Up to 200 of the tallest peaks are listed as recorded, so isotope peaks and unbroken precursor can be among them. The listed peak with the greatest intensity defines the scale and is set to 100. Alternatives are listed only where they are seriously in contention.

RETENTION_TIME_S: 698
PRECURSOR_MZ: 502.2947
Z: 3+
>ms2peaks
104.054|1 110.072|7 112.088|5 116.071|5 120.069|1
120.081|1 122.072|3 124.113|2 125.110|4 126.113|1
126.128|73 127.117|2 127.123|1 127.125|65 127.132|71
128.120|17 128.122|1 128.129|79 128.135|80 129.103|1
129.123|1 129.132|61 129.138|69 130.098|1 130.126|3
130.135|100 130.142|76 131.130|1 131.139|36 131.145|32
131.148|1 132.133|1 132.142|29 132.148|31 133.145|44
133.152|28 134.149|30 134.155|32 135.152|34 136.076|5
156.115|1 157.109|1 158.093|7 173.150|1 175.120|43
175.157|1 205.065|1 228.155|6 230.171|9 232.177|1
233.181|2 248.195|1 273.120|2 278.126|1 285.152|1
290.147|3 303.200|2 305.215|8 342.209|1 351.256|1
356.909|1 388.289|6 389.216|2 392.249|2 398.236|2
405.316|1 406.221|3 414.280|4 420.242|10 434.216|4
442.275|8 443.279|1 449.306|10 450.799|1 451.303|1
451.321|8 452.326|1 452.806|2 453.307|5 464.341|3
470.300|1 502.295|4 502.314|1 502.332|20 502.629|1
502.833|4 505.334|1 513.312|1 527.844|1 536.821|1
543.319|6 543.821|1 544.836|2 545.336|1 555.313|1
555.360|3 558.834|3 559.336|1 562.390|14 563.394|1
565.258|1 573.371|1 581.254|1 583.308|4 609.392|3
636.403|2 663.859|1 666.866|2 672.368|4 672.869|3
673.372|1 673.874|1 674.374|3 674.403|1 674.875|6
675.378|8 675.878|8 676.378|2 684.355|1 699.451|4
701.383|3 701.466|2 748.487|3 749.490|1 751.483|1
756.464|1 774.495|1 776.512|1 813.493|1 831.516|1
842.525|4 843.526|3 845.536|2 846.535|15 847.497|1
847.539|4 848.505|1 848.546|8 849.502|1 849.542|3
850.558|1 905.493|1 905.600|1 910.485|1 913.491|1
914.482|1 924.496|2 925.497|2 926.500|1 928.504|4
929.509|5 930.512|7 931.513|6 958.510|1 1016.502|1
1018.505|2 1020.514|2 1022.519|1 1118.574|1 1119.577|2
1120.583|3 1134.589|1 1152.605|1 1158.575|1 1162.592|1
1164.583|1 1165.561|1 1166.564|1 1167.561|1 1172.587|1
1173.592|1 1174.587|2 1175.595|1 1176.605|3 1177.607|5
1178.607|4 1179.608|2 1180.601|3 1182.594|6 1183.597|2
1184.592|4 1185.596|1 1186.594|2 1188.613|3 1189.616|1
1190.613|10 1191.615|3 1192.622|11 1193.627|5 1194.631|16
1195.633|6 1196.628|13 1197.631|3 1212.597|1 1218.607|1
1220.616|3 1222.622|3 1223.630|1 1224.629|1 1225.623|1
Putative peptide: (tmtpro)-DYTK(tmtpro)VDR
Match probability: 0.98
Theoretical neutral mass: 1503.8542 Da | Error: +5.3 ppm | Intensity explained: 70% | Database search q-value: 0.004
What each peak is:
* 175.120 = y1
* 290.147 = y2
* 389.216 = y3
* 543.319 = y6 2+
* 420.242 = b1
* 583.308 = b2
* 684.355 = b3
* 558.834 = b4 2+
* 157.109 = y1-H2O
* 158.093 = y1-NH3
* 273.120 = y2-NH3
* 392.249 = a1
* 555.313 = a2
* 502.295 = precursor 3+
* 112.088 = R-NH3 immonium
* 136.076 = Y immonium
* 305.215 = whole tag
* 126.128 = reporter
* 127.123 = reporter
* 127.125 = reporter
* 127.132 = reporter
* 128.122 = reporter
* 128.129 = reporter
* 128.135 = reporter
* 129.132 = reporter
* 129.138 = reporter
* 130.135 = reporter
* 130.142 = reporter
* 131.139 = reporter
* 131.145 = reporter
* 131.148 = reporter
* 132.133 = reporter
* 132.142 = reporter
* 132.148 = reporter
* 133.145 = reporter
* 133.152 = reporter
* 134.149 = reporter
* 134.155 = reporter
* 135.152 = reporter
* 502.629 = precursor 3+ isotope
* 543.821 = y6 2+ isotope
* 559.336 = b4 2+ isotope

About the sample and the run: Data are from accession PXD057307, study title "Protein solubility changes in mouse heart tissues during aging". Species of origin: Mus musculus. Experimental condition: material: heart tissue; fraction: 31. For digestion, trypsin was used. MS/MS on Q Exactive HF, fragmentation by HCD.